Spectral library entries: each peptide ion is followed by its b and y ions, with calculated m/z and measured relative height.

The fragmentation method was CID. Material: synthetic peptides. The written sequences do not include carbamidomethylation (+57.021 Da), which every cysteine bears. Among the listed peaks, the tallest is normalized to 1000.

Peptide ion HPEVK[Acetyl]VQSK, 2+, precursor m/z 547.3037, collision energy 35
234.145,"30" "y2"
235.119,"180" "b2"
362.203,"20" "y3"
461.272,"40" "y4"
474.251,"10" "b8++"
478.774,"1000" "y8++"
631.377,"40" "y5"
633.336,"20" "b5"
730.446,"120" "y6"
732.404,"30" "b6"
859.488,"240" "y7"
860.462,"140" "b7"
947.495,"30" "b8"
956.541,"210" "y8"

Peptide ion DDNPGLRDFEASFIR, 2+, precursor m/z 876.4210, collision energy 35
593.341,"70" "y5"
655.846,"20" "y11++"
704.373,"70" "y12++"
761.394,"1000" "y13++"
768.363,"20" "b7"
818.908,"340" "y14++"
869.452,"60" "y7"
883.390,"20" "b8"
984.479,"20" "y8"
1159.501,"40" "b10"
1577.723,"10" "b14"

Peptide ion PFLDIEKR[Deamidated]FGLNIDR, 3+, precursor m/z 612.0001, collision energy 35
245.128,"180" "b2"
290.146,"40" "y2"
358.213,"100" "b3"
403.230,"80" "y3"
417.727,"130" "y7++"
473.239,"160" "b4"
496.270,"60" "y8++"
500.777,"80" "b8++"
517.273,"200" "y4"
560.317,"150" "y9++"
574.311,"90" "b9++"
586.324,"130" "b5"
624.838,"30" "y10++"
630.357,"90" "y5"
659.364,"70" "b11++"
681.380,"180" "y11++"
687.378,"320" "y6"
715.366,"130" "b6"
716.385,"90" "b12++"
738.894,"380" "y12++"
772.927,"30" "b13++"
795.436,"1000" "y13++"
830.441,"100" "b14++"
834.447,"330" "y7"
843.461,"60" "b7"
868.970,"250" "y14++"
991.532,"20" "y8"
1000.546,"20" "b8"

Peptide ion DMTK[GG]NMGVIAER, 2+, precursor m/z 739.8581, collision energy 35
247.075,"30" "b2"
304.162,"160" "y2"
348.122,"40" "b3"
375.199,"620" "y3"
488.283,"1000" "y4"
496.220,"10" "b8++"
566.301,"290" "y9++"
587.351,"140" "y5"
588.281,"50" "b10++"
590.260,"140" "b4"
616.824,"900" "y10++"
644.373,"890" "y6"
652.802,"20" "b11++"
682.345,"790" "y11++"
704.303,"120" "b5"
775.413,"410" "y7"
835.344,"220" "b6"
889.456,"830" "y8"
892.365,"50" "b7"
991.434,"340" "b8"
1104.518,"370" "b9"
1131.594,"130" "y9"
1175.555,"130" "b10"
1232.642,"60" "y10"
1304.597,"100" "b11"

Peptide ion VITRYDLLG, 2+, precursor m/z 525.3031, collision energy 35
189.123,"80" "y2"
213.160,"50" "b2"
302.207,"20" "y3"
417.234,"50" "y4"
419.227,"20" "y7++"
431.245,"330" "b7++"
470.309,"40" "b4"
475.769,"30" "y8++"
487.787,"1000" "b8++"
580.298,"20" "y5"
633.372,"30" "b5"
748.399,"80" "b6"
837.446,"260" "y7"
861.483,"840" "b7"

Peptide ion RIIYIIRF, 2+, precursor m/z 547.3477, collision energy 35
166.086,"20" "y1"
270.192,"30" "b2"
322.187,"20" "y2"
383.277,"50" "b3"
412.755,"10" "y6++"
435.271,"40" "y3"
464.808,"1000" "b7++"
469.297,"20" "y7++"
659.424,"370" "b5"
711.419,"110" "y5"
772.508,"380" "b6"
824.503,"200" "y6"
937.587,"270" "y7"